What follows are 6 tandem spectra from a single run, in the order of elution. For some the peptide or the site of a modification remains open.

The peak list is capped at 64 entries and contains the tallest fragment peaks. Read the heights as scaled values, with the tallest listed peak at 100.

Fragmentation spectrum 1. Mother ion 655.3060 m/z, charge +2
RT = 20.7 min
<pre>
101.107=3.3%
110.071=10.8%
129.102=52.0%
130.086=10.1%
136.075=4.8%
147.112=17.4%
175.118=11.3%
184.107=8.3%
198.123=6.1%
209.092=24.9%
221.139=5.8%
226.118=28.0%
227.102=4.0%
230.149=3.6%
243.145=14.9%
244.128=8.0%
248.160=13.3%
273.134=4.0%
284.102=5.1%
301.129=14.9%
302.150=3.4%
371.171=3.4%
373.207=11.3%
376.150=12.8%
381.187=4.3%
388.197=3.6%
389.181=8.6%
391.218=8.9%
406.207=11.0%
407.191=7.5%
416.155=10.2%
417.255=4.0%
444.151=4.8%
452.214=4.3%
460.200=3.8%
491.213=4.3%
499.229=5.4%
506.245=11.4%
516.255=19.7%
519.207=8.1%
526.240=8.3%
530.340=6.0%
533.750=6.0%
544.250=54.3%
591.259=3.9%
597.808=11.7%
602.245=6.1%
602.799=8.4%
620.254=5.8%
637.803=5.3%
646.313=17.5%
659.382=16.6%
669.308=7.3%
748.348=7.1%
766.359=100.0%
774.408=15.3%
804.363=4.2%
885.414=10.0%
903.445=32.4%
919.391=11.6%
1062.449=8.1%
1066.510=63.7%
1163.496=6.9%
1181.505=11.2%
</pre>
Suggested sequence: KDYHPYDE[Methyl]TK, probable, 90%
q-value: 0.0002 | Measured neutral mass: 1308.597 Da
Fragment assignments:
101.107,a(1)
110.071,Imm-H
129.102,y(1)-H2O
130.086,y(1)-NH3
136.075,Imm-Y
147.112,y(1)
226.118,b(2)-H2O
227.102,b(2)-NH3
230.149,y(2)-H2O
244.128,b(2)
248.160,y(2)
273.134,int YH-CO
301.129,int YH
373.207,y(3)-H2O
376.150,int PYD
389.181,b(3)-H2O
391.218,y(3)
407.191,b(3)
416.155,int DYH
452.214,y(7)²⁺
460.200,b(7)²⁺
506.245,y(4)
516.255,a(4)
519.207,int PYDE[Methyl]
526.240,b(4)-H2O
533.750,y(8)²⁺
544.250,b(4)
591.259,y(9)²⁺
620.254,int PYDE[Methyl]T
669.308,y(5)
748.348,y(6)-H2O
766.359,y(6)
804.363,b(6)
885.414,y(7)-H2O
919.391,b(7)
1062.449,b(8)
1163.496,b(9)
1181.505,y(9)

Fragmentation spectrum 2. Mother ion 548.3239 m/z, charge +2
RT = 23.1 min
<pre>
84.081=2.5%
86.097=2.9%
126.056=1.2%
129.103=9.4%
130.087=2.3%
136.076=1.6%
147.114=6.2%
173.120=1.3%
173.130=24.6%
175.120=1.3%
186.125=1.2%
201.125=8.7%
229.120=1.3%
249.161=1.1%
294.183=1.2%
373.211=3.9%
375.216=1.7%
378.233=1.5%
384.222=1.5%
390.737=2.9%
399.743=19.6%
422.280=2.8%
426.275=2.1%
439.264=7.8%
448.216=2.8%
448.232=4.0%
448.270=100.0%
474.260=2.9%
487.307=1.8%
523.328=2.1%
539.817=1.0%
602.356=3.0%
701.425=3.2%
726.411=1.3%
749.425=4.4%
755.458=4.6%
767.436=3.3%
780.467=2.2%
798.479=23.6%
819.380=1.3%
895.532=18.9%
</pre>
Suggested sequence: SLPPVKTPEK, secure, 99%
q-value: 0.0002 | Measured neutral mass: 1094.633 Da | Specificity: one end was not made by the enzyme
Fragment assignments:
84.081,Imm-K-NH3
86.097,Imm-L/I
129.103,y(1)-H2O
130.087,y(1)-NH3
147.114,y(1)
173.130,a(2)
201.125,b(2)
294.183,int PPV
373.211,y(3)
390.737,y(7)-H2O²⁺
399.743,y(7)²⁺
422.280,int PPVK
426.275,int PVKT
439.264,y(8)-H2O²⁺
448.270,y(8)²⁺
474.260,y(4)
523.328,int PPVKT
539.817,precursor-NH3²⁺
602.356,y(5)
701.425,y(6)
780.467,y(7)-H2O
798.479,y(7)
895.532,y(8)

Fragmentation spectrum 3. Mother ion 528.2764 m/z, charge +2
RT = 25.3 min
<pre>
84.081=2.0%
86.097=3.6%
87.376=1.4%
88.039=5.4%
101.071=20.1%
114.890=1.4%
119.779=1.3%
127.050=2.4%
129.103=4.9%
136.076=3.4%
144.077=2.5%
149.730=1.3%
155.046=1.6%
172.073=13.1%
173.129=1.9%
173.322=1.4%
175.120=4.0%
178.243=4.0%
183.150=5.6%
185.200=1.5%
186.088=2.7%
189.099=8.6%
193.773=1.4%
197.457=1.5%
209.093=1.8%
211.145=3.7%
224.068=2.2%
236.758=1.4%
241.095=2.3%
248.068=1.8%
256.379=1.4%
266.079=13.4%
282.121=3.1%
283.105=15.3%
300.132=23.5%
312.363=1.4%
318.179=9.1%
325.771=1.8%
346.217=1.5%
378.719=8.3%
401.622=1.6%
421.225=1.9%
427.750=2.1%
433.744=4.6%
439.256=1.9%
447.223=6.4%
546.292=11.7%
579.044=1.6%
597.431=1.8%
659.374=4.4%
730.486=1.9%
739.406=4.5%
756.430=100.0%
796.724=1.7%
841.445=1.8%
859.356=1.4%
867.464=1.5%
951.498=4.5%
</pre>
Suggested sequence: NGQPIVEE[Methyl]R, probable, 85%
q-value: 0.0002 | Measured neutral mass: 1054.538 Da
Fragment assignments:
86.097,Imm-L/I
101.071,Imm-Q
144.077,a(2)
155.046,b(2)-NH3
172.073,b(2)
175.120,y(1)
183.150,int PI-CO
186.088,int GQ
211.145,int PI
282.121,b(3)-H2O
283.105,b(3)-NH3
300.132,b(3)
318.179,y(2)
378.719,y(6)²⁺
433.744,y(7)-H2O²⁺
439.256,int PIVE
447.223,y(3)
546.292,y(4)
659.374,y(5)
739.406,y(6)-NH3
756.430,y(6)
867.464,y(7)-NH3

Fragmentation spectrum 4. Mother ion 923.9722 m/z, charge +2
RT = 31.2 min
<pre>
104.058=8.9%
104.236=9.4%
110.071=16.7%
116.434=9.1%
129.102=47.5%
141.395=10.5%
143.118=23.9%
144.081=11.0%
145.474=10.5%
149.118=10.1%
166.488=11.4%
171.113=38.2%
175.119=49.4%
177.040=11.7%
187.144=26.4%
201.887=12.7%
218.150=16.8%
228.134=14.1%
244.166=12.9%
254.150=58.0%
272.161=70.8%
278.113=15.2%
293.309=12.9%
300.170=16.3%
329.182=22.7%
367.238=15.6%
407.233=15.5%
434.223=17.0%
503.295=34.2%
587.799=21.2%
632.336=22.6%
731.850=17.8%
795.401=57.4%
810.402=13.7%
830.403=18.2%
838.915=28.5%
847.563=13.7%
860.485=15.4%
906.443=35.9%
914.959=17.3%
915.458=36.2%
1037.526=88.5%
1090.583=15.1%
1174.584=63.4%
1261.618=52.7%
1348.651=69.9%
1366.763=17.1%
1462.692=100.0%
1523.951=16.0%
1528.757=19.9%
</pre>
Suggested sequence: GITINSSHIEYETAK[Formyl]R, favoured, 75% or GITINSSHIEYET[Formyl]AKR, outside chance, 15%
Localization is not certain.
Measured neutral mass: 1845.930 Da
Fragment assignments, taking the likeliest candidate:
110.071,Imm-H
143.118,a(2)
171.113,b(2)
175.119,y(1)
228.134,int IN
244.166,a(3)
254.150,b(3)-H2O
272.161,b(3)
329.182,int TIN
367.238,b(4)-H2O
503.295,y(4)
587.799,y(9)²⁺
632.336,y(5)
731.850,y(12)²⁺
795.401,y(6)
830.403,y(14)-NH3²⁺
838.915,y(14)²⁺
914.959,precursor-H2O²⁺
915.458,precursor-NH3²⁺
1037.526,y(8)
1174.584,y(9)
1261.618,y(10)
1348.651,y(11)
1462.692,y(12)

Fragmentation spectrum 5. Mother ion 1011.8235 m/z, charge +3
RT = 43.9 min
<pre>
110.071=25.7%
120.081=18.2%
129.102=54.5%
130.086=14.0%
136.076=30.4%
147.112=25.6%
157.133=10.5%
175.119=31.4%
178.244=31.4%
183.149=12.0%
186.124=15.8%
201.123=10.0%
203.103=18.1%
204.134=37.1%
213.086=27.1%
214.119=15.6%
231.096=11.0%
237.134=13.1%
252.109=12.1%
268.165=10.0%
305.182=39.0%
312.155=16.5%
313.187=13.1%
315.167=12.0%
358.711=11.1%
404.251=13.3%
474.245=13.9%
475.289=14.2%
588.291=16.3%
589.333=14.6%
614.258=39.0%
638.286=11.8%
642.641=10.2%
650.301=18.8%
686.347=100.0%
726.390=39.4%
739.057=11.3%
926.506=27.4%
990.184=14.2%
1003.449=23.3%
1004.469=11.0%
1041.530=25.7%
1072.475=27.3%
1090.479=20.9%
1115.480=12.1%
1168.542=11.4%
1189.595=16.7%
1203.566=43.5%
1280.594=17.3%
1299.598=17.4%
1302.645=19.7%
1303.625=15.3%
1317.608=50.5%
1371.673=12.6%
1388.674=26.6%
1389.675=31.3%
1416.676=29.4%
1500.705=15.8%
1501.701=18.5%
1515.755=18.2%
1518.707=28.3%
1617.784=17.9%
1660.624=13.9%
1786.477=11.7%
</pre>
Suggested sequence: ETVAERW[Oxidation]DSINVVESNFDSLHNAVTGK, favoured, 70%
Measured neutral mass: 3032.449 Da
Fragment assignments:
110.071,Imm-H
120.081,Imm-F
129.102,y(1)-H2O
130.086,y(1)-NH3
147.112,y(1)
186.124,y(2)-H2O
201.123,int TV
203.103,a(2)
204.134,y(2)
213.086,b(2)-H2O
214.119,int NV
231.096,b(2)
252.109,int HN
305.182,y(3)
312.155,b(3)-H2O
313.187,int NVV
315.167,int SIN
404.251,y(4)
475.289,y(5)
589.333,y(6)
650.301,b(11)-H2O²⁺
686.347,b(6)
726.390,y(7)
926.506,y(9)
1003.449,b(8)
1041.530,y(10)
1072.475,b(9)-H2O
1090.479,b(9)
1203.566,b(10)
1299.598,b(11)-H2O
1302.645,y(12)
1317.608,b(11)
1371.673,y(13)-H2O
1388.674,a(12)
1389.675,y(13)
1416.676,b(12)
1500.705,y(14)-H2O
1501.701,y(14)-NH3
1515.755,b(13)
1518.707,y(14)
1617.784,y(15)

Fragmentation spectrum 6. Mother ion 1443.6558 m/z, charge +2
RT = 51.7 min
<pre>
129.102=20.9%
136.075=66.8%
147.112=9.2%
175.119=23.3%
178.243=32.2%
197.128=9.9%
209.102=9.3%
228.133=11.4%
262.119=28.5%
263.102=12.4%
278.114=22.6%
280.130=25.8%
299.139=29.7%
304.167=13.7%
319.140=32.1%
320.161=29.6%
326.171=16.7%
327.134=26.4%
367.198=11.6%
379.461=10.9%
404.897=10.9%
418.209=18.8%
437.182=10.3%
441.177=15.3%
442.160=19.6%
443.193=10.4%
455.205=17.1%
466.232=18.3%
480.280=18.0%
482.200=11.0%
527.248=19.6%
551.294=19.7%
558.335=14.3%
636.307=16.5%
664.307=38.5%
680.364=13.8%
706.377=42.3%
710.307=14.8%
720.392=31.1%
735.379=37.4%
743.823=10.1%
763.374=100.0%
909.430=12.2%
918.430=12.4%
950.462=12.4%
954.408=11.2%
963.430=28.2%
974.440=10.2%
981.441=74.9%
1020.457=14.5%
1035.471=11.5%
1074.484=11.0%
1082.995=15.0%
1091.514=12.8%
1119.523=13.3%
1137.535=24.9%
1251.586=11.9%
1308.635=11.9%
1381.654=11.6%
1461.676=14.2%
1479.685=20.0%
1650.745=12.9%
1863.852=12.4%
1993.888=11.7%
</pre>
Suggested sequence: ADK[Carboxymethyl]DAHVWGVNLDGNNVNFGVYYNF, outside chance, 35%
Measured neutral mass: 2885.297 Da
Fragment assignments:
136.075,Imm-Y
262.119,y(2)-H2O
263.102,y(2)-NH3
280.130,y(2)
304.167,int FGV
319.140,int NFG
320.161,int GVY
418.209,int VNFG
441.177,int YYN
443.193,y(3)
909.430,y(7)
963.430,b(8)-H2O
981.441,b(8)
1020.457,b(9)-H2O
1082.995,b(20)-NH3²⁺
1091.514,b(20)²⁺
1119.523,b(10)-H2O
1137.535,b(10)
1251.586,b(11)
1461.676,b(13)-H2O
1479.685,b(13)
1650.745,b(15)
1863.852,b(17)

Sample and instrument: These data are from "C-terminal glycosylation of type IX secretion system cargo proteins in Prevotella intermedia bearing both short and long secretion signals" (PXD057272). The sample was sourced from Prevotella intermedia ATCC 25611 = DSM 20706. Sample details: strain: ATCC 25611; medium: brain-heart infusion and tryptic soy broth with hemin, vitamin K and cysteine; time: 24 h growth. Digestion of the proteins employed trypsin. Run on Orbitrap Fusion Lumos.